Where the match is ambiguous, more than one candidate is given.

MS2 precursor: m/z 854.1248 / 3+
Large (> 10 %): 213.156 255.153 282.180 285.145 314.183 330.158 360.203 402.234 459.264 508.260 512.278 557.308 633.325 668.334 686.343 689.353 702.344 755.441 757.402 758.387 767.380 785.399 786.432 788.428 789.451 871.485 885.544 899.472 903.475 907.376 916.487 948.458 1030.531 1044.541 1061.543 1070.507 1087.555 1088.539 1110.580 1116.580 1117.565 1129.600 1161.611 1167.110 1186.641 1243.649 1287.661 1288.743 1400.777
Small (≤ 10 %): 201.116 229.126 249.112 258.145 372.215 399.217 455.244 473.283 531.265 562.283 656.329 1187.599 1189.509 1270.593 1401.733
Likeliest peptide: LVSEAGVELYVITVGNQVSEANLR - near certain
Chemical formula: C112H186N30O38; Theoretical neutral mass: 2559.3544 Da; Precursor error: -0.7 ppm; Cleavages seen: 12 of 23; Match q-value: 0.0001; Measured neutral mass: 2559.353 Da
Identified fragments: 213.16 = b(2), 258.15 = int. TVG, 282.18 = b(3)-H2O, 473.28 = y(4), 689.35 = y(6), 767.38 = b(8)-H2O, 785.40 = b(8), 788.43 = y(7), 899.47 = y(8)-NH3, 916.49 = y(8), 1030.53 = y(9), 1061.54 = b(10), 1070.51 = y(10)-NH3, 1087.56 = y(10), 1186.64 = y(11), 1287.66 = y(12), 1400.78 = y(13)

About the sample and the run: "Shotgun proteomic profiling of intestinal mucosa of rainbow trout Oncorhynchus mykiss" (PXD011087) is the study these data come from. Origin (species): Oncorhynchus mykiss. Sample conditions: material: posterior intestinal mucosa; treatment: mock exposure (sterile tryptic soya broth); time: 3 days post exposure; extract: FASP tryptic digest. Digestion was done with trypsin. Measurements were performed with TripleTOF 5600 as the instrument.